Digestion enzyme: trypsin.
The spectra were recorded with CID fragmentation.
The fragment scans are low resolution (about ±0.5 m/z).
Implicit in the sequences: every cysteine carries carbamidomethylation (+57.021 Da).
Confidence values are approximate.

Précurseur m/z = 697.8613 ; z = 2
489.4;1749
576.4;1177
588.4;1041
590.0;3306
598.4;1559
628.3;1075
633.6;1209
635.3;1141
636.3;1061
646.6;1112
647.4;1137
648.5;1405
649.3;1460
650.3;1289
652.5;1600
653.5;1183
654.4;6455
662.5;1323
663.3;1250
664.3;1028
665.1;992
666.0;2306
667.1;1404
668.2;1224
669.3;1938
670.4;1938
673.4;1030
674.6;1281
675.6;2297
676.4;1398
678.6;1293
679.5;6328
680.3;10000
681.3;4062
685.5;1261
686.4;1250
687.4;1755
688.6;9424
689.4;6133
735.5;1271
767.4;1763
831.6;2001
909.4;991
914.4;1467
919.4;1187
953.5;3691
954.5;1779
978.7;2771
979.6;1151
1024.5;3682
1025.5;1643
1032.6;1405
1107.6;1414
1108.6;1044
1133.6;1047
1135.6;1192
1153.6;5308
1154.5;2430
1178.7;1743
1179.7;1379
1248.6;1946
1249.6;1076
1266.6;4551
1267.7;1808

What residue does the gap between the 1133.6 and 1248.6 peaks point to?
The step is 115.0; aspartate (D) has residue mass 115.0 and matches it.

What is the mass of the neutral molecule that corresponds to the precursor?
The m/z less the proton mass (1.00728), all multiplied by 2, is 1393.708 Da.

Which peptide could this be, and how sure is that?
KLEAGEYQLTDK, 0.99

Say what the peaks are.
{"767.4": "y6", "953.5": "y8", "1024.5": "y9", "1153.6": "y10", "1266.6": "y11", "628.3": "b6", "919.4": "b8", "1032.6": "b9", "1133.6": "b10", "1248.6": "b11", "1135.6": "y10-H2O", "688.6": "prec-H2O++", "954.5": "y8 isotope", "1025.5": "y9 isotope", "1154.5": "y10 isotope", "1267.7": "y11 isotope"}

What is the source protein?
Aminopeptidase N (CHLRE_17g736650v5, A0A2K3CRF7), residues 100 to 111.